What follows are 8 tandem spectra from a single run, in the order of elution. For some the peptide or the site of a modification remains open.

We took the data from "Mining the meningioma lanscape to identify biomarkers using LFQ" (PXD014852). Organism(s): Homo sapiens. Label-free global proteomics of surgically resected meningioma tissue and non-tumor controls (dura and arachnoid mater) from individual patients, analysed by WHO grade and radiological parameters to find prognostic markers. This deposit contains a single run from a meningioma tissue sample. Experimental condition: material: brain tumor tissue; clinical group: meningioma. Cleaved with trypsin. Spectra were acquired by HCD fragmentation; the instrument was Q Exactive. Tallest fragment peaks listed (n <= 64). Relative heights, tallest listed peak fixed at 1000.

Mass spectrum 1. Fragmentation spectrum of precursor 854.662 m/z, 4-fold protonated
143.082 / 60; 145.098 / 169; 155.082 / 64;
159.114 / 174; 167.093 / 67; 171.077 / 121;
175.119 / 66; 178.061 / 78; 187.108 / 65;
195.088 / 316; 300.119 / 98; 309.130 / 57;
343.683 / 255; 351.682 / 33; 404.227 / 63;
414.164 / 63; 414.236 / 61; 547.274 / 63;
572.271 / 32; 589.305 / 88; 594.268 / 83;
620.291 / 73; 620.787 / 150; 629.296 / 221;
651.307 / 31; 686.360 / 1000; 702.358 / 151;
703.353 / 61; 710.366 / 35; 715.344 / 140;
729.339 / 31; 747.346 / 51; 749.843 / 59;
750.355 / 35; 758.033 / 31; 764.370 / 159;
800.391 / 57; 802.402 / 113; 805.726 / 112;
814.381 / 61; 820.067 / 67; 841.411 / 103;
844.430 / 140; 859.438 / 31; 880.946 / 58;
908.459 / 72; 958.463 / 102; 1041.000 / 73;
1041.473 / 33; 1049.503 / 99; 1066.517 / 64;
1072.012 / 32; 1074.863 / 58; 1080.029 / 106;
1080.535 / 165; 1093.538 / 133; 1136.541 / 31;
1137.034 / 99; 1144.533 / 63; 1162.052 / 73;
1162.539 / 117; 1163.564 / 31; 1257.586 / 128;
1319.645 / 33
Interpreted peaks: nothing assigned
Peptide: none found
Measured neutral mass: 3414.619 Da

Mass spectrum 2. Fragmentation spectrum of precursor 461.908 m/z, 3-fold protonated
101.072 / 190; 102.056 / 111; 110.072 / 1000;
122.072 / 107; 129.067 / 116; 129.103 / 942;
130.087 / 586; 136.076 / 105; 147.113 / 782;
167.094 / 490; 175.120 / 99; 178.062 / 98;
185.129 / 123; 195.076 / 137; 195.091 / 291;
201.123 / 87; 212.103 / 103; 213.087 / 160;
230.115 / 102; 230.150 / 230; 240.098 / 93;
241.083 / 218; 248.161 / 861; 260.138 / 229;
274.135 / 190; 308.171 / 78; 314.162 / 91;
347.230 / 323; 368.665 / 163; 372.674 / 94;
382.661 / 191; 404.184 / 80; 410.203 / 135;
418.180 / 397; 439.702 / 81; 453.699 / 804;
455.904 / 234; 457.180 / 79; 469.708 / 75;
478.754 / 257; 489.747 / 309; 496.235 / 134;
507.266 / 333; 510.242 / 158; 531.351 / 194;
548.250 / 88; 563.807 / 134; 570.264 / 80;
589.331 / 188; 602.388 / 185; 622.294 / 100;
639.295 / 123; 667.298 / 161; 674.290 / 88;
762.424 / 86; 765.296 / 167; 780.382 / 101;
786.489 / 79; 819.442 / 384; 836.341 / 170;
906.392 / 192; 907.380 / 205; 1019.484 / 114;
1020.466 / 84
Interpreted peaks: [(147.113, "y1"), (248.161, "y2"), (347.230, "y3"), (531.351, "y5"), (602.388, "y6"), (762.424, "y7"), (819.442, "y8"), (478.754, "y9 2+"), (507.266, "y10 2+"), (563.807, "y11 2+"), (622.294, "b6"), (129.103, "y1-H2O"), (130.087, "y1-NH3"), (230.150, "y2-H2O"), (240.098, "b2-H2O"), (241.083, "b2-NH3"), (410.203, "b4-H2O"), (548.250, "b5-NH3"), (274.135, "b5-H2O 2+"), (765.296, "b7-NH3"), (382.661, "b7-H2O 2+"), (836.341, "b8-NH3"), (418.180, "b8-H2O 2+"), (906.392, "b9-H2O"), (907.380, "b9-NH3"), (453.699, "b9-H2O 2+"), (1019.484, "b10-H2O"), (1020.466, "b10-NH3"), (510.242, "b10-H2O 2+"), (101.072, "a1"), (230.115, "a2"), (455.904, "p-H2O 3+"), (185.129, "internal-AL"), (201.123, "internal-VT"), (308.171, "internal-LGH"), (102.056, "immonium E"), (110.072, "immonium H")]
Peptide: QELGHGC[Carbamidomethyl]AALVTK
Match probability: 0.99
Monoisotopic mass: 1382.6976 Da
Backbone bonds with an ion: 10 of 12
Measured neutral mass: 1382.702 Da
Cleavage: one end was not made by the enzyme
Order taken from the database: Q1-E2, A9-L10

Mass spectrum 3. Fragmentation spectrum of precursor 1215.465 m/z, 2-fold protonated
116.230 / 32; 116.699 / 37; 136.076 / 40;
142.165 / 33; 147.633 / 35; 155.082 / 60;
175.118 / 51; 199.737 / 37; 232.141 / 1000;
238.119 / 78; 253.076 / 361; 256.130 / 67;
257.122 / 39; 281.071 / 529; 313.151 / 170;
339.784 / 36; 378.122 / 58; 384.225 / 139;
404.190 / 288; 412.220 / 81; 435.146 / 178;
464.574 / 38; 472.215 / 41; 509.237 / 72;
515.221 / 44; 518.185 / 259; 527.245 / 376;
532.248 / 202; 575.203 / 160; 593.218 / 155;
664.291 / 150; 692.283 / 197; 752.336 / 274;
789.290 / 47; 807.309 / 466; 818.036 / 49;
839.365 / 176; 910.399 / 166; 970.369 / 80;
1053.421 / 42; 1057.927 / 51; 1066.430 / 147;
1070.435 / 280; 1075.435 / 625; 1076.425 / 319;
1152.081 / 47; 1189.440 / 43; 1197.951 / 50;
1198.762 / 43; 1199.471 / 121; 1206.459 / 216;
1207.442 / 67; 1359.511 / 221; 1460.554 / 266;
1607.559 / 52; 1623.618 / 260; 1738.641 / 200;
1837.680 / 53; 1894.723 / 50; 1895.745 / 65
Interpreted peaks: [(175.118, "y1"), (232.141, "y2"), (404.190, "y4"), (532.248, "y5"), (752.336, "y7"), (839.365, "y8"), (910.399, "y9"), (1070.435, "y10"), (1199.471, "y11"), (1359.511, "y12"), (1460.554, "y13"), (1623.618, "y14"), (1738.641, "y15"), (1894.723, "y17"), (1075.435, "y20 2+"), (281.071, "b2"), (378.122, "b3"), (435.146, "b4"), (593.218, "b6"), (692.283, "b7"), (807.309, "b8"), (970.369, "b9"), (515.221, "y5-NH3"), (1066.430, "y20-H2O 2+"), (518.185, "b5-H2O"), (575.203, "b6-H2O"), (789.290, "b8-H2O"), (1053.421, "b10-H2O"), (253.076, "a2"), (664.291, "a7"), (1206.459, "p-H2O 2+"), (155.082, "internal-PG"), (238.119, "internal-PGT-H2O"), (256.130, "internal-PGT"), (313.151, "internal-PGTG"), (412.220, "internal-PGTGV"), (527.245, "internal-PGTGVD"), (136.076, "immonium Y")]
Peptide: C[Pyro-carbamidomethyl]HPGTGVDYTC[Carbamidomethyl]EC[Carbamidomethyl]ASGYQGDGR
Match probability: 0.75
Measured neutral mass: 2428.915 Da

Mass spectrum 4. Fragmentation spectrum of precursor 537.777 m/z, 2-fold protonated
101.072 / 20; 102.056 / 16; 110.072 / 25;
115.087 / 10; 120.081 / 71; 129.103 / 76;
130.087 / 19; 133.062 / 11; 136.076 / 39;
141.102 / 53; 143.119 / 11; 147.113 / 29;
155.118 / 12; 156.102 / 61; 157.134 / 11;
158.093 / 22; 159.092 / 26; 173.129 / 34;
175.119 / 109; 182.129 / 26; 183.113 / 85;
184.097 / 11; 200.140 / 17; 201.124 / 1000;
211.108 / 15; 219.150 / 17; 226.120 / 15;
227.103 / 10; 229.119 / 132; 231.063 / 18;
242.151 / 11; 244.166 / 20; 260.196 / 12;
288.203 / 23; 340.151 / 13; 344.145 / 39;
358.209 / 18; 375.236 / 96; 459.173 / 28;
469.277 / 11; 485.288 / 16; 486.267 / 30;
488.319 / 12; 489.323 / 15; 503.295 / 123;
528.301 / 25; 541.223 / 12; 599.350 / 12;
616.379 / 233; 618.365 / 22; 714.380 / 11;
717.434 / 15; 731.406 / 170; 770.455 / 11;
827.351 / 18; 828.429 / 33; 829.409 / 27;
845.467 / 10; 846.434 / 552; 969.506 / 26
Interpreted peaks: [(175.119, "y1"), (288.203, "y2"), (375.236, "y3"), (503.295, "y4"), (616.379, "y5"), (731.406, "y6"), (846.434, "y7"), (229.119, "b2"), (344.145, "b3"), (459.173, "b4"), (158.093, "y1-NH3"), (358.209, "y3-NH3"), (485.288, "y4-H2O"), (486.267, "y4-NH3"), (599.350, "y5-NH3"), (714.380, "y6-NH3"), (828.429, "y7-H2O"), (829.409, "y7-NH3"), (211.108, "b2-H2O"), (201.124, "a2"), (231.063, "internal-DD"), (242.151, "internal-LQ"), (101.072, "immonium Q")]
Peptide: DIDDLQSIR
Match probability: 0.99
Monoisotopic mass: 1073.5353 Da
Backbone bonds with an ion: 7 of 8
Measured neutral mass: 1073.539 Da
Cleavage: one end was not made by the enzyme
Order taken from the database: D1-I2

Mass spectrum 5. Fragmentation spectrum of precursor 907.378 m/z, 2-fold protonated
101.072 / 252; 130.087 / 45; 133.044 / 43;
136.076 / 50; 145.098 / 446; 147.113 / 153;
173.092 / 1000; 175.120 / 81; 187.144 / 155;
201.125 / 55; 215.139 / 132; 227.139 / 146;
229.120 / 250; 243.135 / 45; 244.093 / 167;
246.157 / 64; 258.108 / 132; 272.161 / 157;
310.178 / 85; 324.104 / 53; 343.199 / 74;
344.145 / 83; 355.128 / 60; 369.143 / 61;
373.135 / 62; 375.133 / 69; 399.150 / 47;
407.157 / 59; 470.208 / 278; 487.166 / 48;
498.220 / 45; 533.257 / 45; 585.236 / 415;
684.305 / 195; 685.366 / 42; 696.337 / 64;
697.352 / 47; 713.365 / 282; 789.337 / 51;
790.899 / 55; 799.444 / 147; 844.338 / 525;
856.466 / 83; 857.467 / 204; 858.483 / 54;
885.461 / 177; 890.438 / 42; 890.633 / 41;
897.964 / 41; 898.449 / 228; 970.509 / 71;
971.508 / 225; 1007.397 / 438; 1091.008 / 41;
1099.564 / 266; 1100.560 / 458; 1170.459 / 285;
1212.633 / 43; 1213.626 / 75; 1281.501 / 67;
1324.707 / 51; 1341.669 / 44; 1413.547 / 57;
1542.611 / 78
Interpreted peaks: [(147.113, "y1"), (310.178, "y2"), (470.208, "y3"), (585.236, "y4"), (684.305, "y5"), (844.338, "y6"), (1007.397, "y7"), (1170.459, "y8"), (1413.547, "y10"), (173.092, "b2"), (272.161, "b3"), (130.087, "y1-NH3"), (1281.501, "y9-NH3"), (498.220, "b5-H2O"), (789.337, "b7-H2O"), (145.098, "a2"), (201.125, "internal-VE-CO"), (229.120, "internal-VE"), (244.093, "internal-DQ"), (324.104, "internal-YC[Carbamidomethyl]"), (344.145, "internal-VED"), (355.128, "internal-EDQ-H2O"), (373.135, "internal-EDQ"), (375.133, "internal-C[Carbamidomethyl]VD"), (407.157, "internal-DQY"), (487.166, "internal-YYC[Carbamidomethyl]"), (101.072, "immonium Q"), (133.044, "immonium C(cam)"), (136.076, "immonium Y")]
Peptide: TAVEDQYYC[Carbamidomethyl]VDC[Carbamidomethyl]YK
Match probability: 0.99
Monoisotopic mass: 1812.7335 Da
Backbone bonds with an ion: 11 of 13
Measured neutral mass: 1812.741 Da
Cleavage: one end was not made by the enzyme
Order taken from the database: T1-A2, D5-Q6

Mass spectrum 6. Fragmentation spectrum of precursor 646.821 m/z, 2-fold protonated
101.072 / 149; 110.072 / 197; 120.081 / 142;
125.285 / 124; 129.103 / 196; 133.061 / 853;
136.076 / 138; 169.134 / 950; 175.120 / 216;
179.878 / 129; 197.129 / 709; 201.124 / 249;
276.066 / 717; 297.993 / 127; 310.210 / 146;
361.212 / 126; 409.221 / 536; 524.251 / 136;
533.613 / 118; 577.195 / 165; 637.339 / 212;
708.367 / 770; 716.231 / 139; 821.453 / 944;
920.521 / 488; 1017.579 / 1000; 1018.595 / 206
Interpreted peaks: [(175.120, "y1"), (409.221, "y3"), (524.251, "y4"), (637.339, "y5"), (708.367, "y6"), (821.453, "y7"), (920.521, "y8"), (1017.579, "y9"), (276.066, "b2"), (169.134, "internal-PV-CO"), (197.129, "internal-PV"), (120.081, "immonium F")]
Peptide: DC[Carbamidomethyl]PVIAIDSFR
Match probability: 0.99
Monoisotopic mass: 1291.6231 Da
Backbone bonds with an ion: 8 of 10
Measured neutral mass: 1291.627 Da
Cleavage: one end was not made by the enzyme
Order taken from the database: D1-C2, S9-F10

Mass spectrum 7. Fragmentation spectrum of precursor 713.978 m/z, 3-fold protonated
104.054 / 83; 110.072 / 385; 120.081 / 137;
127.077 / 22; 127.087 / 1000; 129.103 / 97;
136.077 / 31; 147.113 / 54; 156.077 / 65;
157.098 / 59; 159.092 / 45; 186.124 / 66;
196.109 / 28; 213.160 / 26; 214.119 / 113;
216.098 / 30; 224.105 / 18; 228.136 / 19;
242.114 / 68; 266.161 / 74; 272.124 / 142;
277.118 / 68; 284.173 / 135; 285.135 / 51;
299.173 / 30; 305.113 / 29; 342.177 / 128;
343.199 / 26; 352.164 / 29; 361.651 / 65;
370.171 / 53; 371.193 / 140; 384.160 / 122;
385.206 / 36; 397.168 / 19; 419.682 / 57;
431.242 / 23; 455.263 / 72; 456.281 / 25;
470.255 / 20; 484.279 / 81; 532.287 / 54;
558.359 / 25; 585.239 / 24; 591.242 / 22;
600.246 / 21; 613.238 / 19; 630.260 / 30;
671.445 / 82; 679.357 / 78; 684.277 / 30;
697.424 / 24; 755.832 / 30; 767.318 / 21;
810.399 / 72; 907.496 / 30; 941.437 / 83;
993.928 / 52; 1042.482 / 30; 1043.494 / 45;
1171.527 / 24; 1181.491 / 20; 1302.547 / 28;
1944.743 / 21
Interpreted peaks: [(147.113, "y1"), (284.173, "y2"), (431.242, "y3"), (532.287, "y4"), (679.357, "y5"), (810.399, "y6"), (941.437, "y7"), (1042.482, "y8"), (1171.527, "y9"), (1302.547, "y10"), (755.832, "y12 2+"), (242.114, "b2"), (370.171, "b3"), (630.260, "b5"), (767.318, "b6"), (384.160, "b6 2+"), (419.682, "b7 2+"), (600.246, "b10 2+"), (129.103, "y1-H2O"), (266.161, "y2-H2O"), (224.105, "b2-H2O"), (352.164, "b3-H2O"), (613.238, "b5-NH3"), (1181.491, "b10-H2O"), (591.242, "b10-H2O 2+"), (127.087, "a1"), (214.119, "a2"), (342.177, "a3"), (216.098, "internal-SQ"), (285.135, "internal-FH"), (104.054, "immonium M"), (110.072, "immonium H"), (120.081, "immonium F")]
Peptide: [Carbamidomethyl]-PSQMEHAMETMMFTFHK
Match probability: 0.70
Measured neutral mass: 2138.912 Da

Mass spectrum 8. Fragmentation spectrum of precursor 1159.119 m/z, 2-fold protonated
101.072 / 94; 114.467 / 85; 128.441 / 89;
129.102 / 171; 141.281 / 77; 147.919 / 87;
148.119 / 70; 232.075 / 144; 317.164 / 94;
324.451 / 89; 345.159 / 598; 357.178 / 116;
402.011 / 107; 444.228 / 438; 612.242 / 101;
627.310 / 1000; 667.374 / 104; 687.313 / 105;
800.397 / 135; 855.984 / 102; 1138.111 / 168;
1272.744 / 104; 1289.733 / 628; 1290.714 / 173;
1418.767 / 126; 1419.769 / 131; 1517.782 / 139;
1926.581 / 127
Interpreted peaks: [(627.310, "y5"), (1289.733, "y12"), (1418.767, "y13"), (232.075, "b2"), (345.159, "b3"), (444.228, "b4"), (687.313, "b6"), (800.397, "b7"), (317.164, "a3"), (357.178, "internal-DQL"), (101.072, "immonium Q"), (1419.769, "y13 isotope")]
Peptide: [Carbamyl]-MGLVDQLVEPLGPGLKPPEER
Match probability: 0.40
Measured neutral mass: 2316.223 Da